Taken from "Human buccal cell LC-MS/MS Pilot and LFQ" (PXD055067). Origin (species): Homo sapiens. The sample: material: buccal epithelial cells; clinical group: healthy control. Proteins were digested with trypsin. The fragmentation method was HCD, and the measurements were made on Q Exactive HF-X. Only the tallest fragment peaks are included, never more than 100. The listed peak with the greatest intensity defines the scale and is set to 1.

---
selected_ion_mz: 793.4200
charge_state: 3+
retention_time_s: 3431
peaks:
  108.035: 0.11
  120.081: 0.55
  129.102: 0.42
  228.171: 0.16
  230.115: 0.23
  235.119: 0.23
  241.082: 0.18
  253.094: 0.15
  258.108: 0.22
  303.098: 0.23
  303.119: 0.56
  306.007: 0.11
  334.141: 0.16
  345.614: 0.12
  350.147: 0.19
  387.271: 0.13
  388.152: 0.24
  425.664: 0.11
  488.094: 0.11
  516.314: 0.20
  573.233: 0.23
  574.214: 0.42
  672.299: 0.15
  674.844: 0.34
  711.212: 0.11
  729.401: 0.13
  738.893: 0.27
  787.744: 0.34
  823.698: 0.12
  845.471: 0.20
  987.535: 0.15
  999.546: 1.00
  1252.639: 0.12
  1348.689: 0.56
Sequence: QEFADVIVKPHDPATVDEVLR
Estimated confidence: probable
Mods: none
Monoisotopic mass: 2377.2278 Da
Intensity explained: 71%
Backbone bonds with an ion: 7 of 20
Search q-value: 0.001
Protein: Cornulin (CRNN, Q9UBG3)
Position in protein: 39-59
Protein's organism: Homo sapiens
Measured neutral mass: 2377.238 Da
Specificity: one end was not made by the enzyme
Order not fixed by the main ion series: Q1-E2, A4-V8, P10-D12, P13-D17, V19-R21
Fragment ions: {"y9": 999.546, "y12": 1348.689, "imm. F": 120.081, "b5-NH3": 574.214, "p-NH3+++": 787.744, "y12++": 674.844, "y13++": 738.893, "b3-NH3": 388.152, "b5-H2O": 573.233, "a2": 230.115, "internal PH": 235.119, "b2": 258.108, "y4": 516.314, "internal PHD": 350.147, "b2-NH3": 241.082, "internal VK": 228.171, "internal FAD": 334.141, "y18++": 987.535, "b6-H2O": 672.299, "internal HD": 253.094, "y3": 387.271}